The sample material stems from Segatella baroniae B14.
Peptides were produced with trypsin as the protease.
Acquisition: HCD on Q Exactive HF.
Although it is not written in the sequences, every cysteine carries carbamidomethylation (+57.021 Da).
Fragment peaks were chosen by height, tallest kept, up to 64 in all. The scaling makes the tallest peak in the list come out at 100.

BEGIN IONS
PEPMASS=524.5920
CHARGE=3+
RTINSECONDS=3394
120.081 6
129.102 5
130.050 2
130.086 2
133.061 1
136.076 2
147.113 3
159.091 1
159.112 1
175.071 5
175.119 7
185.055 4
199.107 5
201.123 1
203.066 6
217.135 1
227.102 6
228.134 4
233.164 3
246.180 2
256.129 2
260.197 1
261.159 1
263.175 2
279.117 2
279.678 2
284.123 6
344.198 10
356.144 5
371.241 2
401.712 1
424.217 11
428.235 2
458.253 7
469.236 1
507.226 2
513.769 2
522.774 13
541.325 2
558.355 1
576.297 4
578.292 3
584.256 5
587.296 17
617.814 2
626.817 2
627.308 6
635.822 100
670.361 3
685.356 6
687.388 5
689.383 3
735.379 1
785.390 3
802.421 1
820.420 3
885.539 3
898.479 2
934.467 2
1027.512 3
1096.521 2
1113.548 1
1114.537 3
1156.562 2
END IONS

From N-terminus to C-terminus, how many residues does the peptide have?
It has 13 residues.

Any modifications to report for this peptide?
Modifications to report: none.

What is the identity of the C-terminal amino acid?
Arginine (R).

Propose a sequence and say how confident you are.
1. DSVPEELDELNRR, probability 0.99

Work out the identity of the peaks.
175.071 → a2
175.119 → y1
185.055 → b2-H2O
199.107 → internal PE-CO
203.066 → b2
227.102 → internal PE
228.134 → internal LN
279.678 → y4++
284.123 → b3-H2O
344.198 → y5++
356.144 → internal PEE
401.712 → y6++
424.217 → y10+++
428.235 → y3-NH3
458.253 → y7++
513.769 → y8-H2O++
522.774 → y8++
541.325 → y4-NH3
578.292 → y9-H2O++
584.256 → internal PEELD
587.296 → y9++
626.817 → y10-H2O++
627.308 → y10-NH3++
635.822 → y10++
670.361 → y5-NH3
685.356 → y11++
687.388 → y5
785.390 → y6-NH3
802.421 → y6
898.479 → y7-NH3
1027.512 → y8-NH3
1156.562 → y9-NH3